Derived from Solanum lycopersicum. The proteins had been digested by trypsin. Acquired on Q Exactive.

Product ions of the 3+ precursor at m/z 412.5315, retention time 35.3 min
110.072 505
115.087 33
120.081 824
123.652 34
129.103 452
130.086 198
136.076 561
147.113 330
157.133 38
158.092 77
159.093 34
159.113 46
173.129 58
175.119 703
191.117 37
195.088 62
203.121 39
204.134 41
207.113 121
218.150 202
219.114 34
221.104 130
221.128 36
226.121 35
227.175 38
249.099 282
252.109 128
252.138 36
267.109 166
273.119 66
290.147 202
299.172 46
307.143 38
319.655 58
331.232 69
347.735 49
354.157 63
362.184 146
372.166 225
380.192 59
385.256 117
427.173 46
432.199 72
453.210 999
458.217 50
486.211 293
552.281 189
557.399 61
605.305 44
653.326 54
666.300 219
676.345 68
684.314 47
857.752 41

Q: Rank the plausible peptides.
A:
* SFHGGPTVYDR (0.99)

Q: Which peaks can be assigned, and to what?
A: [(175.119, "y1"), (290.147, "y2"), (453.210, "y3"), (552.281, "y4"), (653.326, "y5"), (372.166, "b3"), (486.211, "b5"), (684.314, "b7"), (158.092, "y1-NH3"), (273.119, "y2-NH3"), (354.157, "b3-H2O"), (666.300, "b7-H2O"), (207.113, "a2"), (458.217, "a5"), (195.088, "int(HG)"), (252.109, "int(HGG)"), (110.072, "imm(H)"), (120.081, "imm(F)"), (136.076, "imm(Y)")]

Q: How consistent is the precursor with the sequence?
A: The computed m/z is 412.5316; the error is therefore -0.3 ppm.

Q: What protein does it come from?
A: Glycosyltransferase (LOC101244316, A0A3Q7I495), residues 198 to 208.

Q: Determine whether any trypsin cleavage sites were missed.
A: No.